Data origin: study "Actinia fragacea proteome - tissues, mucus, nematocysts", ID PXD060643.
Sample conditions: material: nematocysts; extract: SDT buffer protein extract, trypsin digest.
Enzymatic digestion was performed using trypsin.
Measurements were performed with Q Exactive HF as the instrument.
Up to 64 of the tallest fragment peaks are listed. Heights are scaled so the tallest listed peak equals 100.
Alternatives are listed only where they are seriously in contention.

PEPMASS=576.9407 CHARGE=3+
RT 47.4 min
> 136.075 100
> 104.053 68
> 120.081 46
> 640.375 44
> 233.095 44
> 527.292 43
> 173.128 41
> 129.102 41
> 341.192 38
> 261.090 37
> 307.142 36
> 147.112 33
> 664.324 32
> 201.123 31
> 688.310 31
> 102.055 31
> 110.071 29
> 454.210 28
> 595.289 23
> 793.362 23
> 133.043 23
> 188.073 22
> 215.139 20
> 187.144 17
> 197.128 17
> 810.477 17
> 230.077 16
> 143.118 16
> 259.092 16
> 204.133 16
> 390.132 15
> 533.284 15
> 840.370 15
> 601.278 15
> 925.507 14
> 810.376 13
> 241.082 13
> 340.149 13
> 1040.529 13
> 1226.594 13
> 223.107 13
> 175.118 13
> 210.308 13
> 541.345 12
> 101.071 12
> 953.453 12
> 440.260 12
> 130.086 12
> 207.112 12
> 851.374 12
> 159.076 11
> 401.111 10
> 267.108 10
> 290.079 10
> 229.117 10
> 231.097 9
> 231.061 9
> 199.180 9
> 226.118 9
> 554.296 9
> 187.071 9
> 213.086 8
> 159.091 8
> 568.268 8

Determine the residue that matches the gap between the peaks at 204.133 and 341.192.
The separation is 137.059, consistent with histidine (H) at residue mass 137.059.

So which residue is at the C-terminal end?
Lysine (K)

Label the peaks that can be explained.
104.053 imm. M | 640.375 y6 | 233.095 a2 | 527.292 y5 | 129.102 y1-H2O | 341.192 y3 | 261.090 b2 | 147.112 y1 | 102.055 imm. E | 110.071 imm. H | 810.477 y8 | 204.133 y2 | 390.132 b3 | 925.507 y9 | 1040.529 y10 | 1226.594 y12 | 440.260 y4 | 130.086 y1-NH3

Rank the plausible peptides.
MEELDADDGLLSVHGK
Probability correct: 99%

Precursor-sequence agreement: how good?
The theoretical value, m/z 576.9418, yields a relative error of -1.9 ppm.

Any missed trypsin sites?
None.